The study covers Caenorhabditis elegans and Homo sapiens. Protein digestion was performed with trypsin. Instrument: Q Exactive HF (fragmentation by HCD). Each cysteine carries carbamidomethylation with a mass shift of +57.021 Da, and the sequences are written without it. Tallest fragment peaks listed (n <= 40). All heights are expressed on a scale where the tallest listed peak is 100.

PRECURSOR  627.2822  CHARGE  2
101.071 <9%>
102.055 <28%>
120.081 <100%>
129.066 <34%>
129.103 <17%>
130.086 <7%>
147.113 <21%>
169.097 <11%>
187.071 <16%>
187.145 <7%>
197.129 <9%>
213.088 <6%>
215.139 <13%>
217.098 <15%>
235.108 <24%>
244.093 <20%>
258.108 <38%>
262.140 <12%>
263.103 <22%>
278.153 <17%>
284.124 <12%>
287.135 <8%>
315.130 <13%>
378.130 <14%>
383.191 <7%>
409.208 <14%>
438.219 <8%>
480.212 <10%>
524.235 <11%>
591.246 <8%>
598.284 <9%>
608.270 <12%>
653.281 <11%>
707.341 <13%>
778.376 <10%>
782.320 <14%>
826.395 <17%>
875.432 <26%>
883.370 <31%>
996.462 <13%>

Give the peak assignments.
y1: 147.113
y2: 262.140
y3: 409.208
y4: 524.235
y5: 653.281
y6: 782.320
y7: 883.370
y8: 996.462
b2: 129.066
b3: 258.108
y1-H2O: 129.103
y1-NH3: 130.086
a2: 101.071
int GE: 187.071
int LT-CO: 187.145
int LT-H2O: 197.129
int LT: 215.139
immonium E: 102.055
immonium F: 120.081

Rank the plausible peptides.
AGELTEEDFDK 99%
Likely also present: FDDPAVQSDMK [z=2] - b2 263.103, y2 278.153, b3 378.130, y4 480.212, y5 608.270, y6 707.341, y7 778.376, y8 875.432